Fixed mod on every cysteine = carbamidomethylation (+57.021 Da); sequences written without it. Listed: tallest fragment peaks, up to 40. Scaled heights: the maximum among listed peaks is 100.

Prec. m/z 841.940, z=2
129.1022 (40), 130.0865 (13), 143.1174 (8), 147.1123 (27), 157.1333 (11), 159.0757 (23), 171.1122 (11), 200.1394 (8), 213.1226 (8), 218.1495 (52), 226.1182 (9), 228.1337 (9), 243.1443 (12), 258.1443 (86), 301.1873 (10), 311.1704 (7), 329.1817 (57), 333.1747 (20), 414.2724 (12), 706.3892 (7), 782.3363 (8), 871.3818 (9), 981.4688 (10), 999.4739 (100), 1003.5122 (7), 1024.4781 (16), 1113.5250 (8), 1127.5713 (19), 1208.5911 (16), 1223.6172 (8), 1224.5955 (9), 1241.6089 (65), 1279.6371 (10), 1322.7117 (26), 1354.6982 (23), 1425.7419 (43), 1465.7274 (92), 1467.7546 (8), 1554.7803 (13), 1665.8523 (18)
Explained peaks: 129.1022 (y1-18) | 130.0865 (y1-17) | 143.1174 (internal-VA-28) | 147.1123 (y1) | 159.0757 (b2) | 171.1122 (internal-VA) | 200.1394 (y2-18) | 218.1495 (y2) | 228.1337 (internal-IN) | 243.1443 (internal-NK) | 258.1443 (b3) | 301.1873 (a4) | 311.1704 (b4-18) | 329.1817 (b4) | 333.1747 (y3) | 981.4688 (y9-18) | 999.4739 (y9) | 1003.5122 (b10) | 1127.5713 (y10) | 1224.5955 (y11-17) | 1241.6089 (y11) | 1354.6982 (y12) | 1425.7419 (y13) | 1465.7274 (b14)
Call: TGVAINKPAEFTVDAK with a sodium ion in place of a proton (+21.982 Da); the site is not settled - 0.90
Protein match: Filamin A (Flna, A0A8I5ZV49)
Position in protein: 685-700
Species: Rattus norvegicus
Measured neutral mass: 1681.865 Da

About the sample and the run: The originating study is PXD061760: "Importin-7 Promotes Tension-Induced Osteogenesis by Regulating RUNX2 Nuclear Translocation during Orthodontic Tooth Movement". Taxonomy: Rattus norvegicus. Protease for the digest: trypsin. Acquired on Q Exactive. These are deconvoluted peaks, so an ion of higher charge, the precursor included, can appear at its 1+ m/z.